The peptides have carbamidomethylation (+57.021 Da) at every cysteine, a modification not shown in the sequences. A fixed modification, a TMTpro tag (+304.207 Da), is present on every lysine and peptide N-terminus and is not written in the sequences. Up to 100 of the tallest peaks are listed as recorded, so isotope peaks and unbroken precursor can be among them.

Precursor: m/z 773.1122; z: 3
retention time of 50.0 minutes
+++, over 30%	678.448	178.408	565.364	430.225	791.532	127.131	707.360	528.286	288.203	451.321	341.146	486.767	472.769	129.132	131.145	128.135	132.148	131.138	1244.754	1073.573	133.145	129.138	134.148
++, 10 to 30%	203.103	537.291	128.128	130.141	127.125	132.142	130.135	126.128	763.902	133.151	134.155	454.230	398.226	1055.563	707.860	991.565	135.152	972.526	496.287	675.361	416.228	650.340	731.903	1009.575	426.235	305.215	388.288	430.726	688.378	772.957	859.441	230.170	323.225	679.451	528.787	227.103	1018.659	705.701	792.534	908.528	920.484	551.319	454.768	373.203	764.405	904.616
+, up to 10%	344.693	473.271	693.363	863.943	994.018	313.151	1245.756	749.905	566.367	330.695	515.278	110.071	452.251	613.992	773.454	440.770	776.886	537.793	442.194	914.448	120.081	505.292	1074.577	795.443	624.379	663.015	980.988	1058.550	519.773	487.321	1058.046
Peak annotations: y(1) +K at 451.321, y(2) +N at 565.364, y(3) +L at 678.448, y(4) +I at 791.532, y(5) +I at 904.616, y(6) +N at 1018.659, y(8) +PE at 1244.754, b(1) +M(ox) at 452.251, b(2) +V at 551.319, b(3) +H at 688.378, b(3) 2+ at 344.693, b(4) 2+ +G at 373.203, b(5) +N at 859.441, b(5) 2+ at 430.225, b(6) +I at 972.526, b(6) 2+ at 486.767, b(7) +T at 1073.573, b(7) 2+ at 537.291, b(9) 2+ +PE at 650.340, b(10) 2+ +N at 707.360, b(11) 2+ +I at 763.902, b(2)-CH4SO at 487.321, b(3)-CH4SO at 624.379, b(5)-CH4SO at 795.443, b(6)-CH4SO at 908.528, b(7)-CH4SO at 1009.575, b(7)-H2O at 1055.563, b(7)-H2O 2+ at 528.286, int(PE) at 227.103, int(PEN) at 341.146, int(NITP) at 426.235, int(TPEN) at 442.194, int(PENI) at 454.230, Imm-H at 110.071, cleaved tag at 305.215, tag reporter at 126.128, tag reporter at 127.125, tag reporter at 127.131, tag reporter at 128.128, tag reporter at 128.135, tag reporter at 129.132, tag reporter at 129.138, tag reporter at 130.135, tag reporter at 130.141, tag reporter at 131.138, tag reporter at 131.145, tag reporter at 132.142, tag reporter at 132.148, tag reporter at 133.145, tag reporter at 133.151, tag reporter at 134.148, tag reporter at 134.155, tag reporter at 135.152, b(5) 2+ iso1 at 430.726, b(7)-H2O 2+ iso1 at 528.787, b(7) 2+ iso1 at 537.793, y(2) iso1 at 566.367, y(3) iso1 at 679.451, b(10) 2+ iso1 at 707.860, b(11) 2+ iso1 at 764.405, y(4) iso1 at 792.534, b(7) iso1 at 1074.577, y(8) iso1 at 1245.756
Best hit: M(ox)VHGNITPENIILNK
Confidence: very strong, 99%
Mods: oxidation on M1
Molecular formula: C90[13C]14H175N23[15N]4O29S
Theoretical neutral mass: 2316.3121 Da
Explained intensity: 74%
Neutral mass: 2316.315 Da
Order not shown by the fragments: P8-E9

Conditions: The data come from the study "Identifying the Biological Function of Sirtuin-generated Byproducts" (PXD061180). Sample: Homo sapiens. Sample conditions: strain: HCT116; material: cell lysate; extract: soluble fraction after 48-58 °C heat gradient; multiplexed treatments: water control, O-acetyl-ADP-ribose, ADP-ribose, nicotinamide, NAD, AMP (1 mM each). enzyme=trypsin. Mass spectrometer: Orbitrap Fusion Lumos. Fragmentation method: HCD.